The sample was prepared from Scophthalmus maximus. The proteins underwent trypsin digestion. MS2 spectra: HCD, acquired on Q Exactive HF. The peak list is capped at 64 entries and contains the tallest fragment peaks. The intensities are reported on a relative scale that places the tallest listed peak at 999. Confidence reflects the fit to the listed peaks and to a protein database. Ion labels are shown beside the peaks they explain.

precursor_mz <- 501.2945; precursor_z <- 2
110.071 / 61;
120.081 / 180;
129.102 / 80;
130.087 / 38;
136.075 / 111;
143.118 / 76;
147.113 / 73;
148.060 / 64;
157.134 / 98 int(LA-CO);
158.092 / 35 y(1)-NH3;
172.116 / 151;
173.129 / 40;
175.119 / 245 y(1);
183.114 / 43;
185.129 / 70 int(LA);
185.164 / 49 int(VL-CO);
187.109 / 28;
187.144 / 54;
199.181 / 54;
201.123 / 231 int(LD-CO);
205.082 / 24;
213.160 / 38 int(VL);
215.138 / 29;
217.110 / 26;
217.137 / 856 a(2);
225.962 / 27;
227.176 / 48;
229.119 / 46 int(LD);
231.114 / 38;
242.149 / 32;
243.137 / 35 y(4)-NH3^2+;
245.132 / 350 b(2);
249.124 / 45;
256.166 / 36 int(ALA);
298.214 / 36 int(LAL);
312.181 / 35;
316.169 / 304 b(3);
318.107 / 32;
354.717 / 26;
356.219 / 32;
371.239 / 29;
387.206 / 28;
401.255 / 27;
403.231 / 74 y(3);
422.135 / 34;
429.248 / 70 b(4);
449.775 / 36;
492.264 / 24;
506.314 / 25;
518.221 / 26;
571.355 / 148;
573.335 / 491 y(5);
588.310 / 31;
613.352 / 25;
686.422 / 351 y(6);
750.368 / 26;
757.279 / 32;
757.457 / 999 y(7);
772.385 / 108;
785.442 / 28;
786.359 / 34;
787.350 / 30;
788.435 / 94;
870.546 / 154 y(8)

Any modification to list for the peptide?
No, nothing to report.

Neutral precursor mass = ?
Neutral mass: 1000.574 Da; formula: (m/z − 1.00728) × 2.

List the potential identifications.
#1 MLALAVLDR (confidence 0.99)

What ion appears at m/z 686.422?
Identity of m/z 686.422: y(6) - the last 6 residues (LAVLDR), charge 1+.

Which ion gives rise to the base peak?
m/z 757.457 is assigned as y(7), that is, the last 7 residues (ALAVLDR), charge 1+.